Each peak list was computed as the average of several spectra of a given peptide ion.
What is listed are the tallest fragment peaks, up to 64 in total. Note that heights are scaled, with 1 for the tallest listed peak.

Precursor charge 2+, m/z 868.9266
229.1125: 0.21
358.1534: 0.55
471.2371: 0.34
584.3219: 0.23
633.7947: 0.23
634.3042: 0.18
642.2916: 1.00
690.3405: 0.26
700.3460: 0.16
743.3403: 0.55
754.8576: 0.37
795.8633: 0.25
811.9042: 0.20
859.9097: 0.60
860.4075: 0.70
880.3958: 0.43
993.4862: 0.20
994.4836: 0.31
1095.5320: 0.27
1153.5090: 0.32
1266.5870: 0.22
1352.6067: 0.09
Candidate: DIEILC(+57.02)LHTPC(+57.02)HTK
How sure: 99%
Mods: carbamidomethylation on C6 and carbamidomethylation on C11 | Calculated monoisotopic mass: 1735.8386 Da | Explained intensity: 95% | Order not fixed by the main ion series: D1-I2, P10-C11, H12-T13
Identified fragments:
642.2916  y5
860.4075  precursor-NH3²⁺
859.9097  precursor-H2O²⁺
743.3403  y6
358.1534  b3
880.3958  y7
754.8576  y12²⁺
471.2371  b4
1153.5090  y9
994.4836  b8
1095.5320  b9
690.3405  y11²⁺
795.8633  b13²⁺
633.7947  y10²⁺
584.3219  b5
1266.5870  y10
229.1125  b2
993.4862  y8
634.3042  y10²⁺ iso1
1352.6067  b11

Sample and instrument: The specimen is from Zea mays. Which fragmentation method? CID.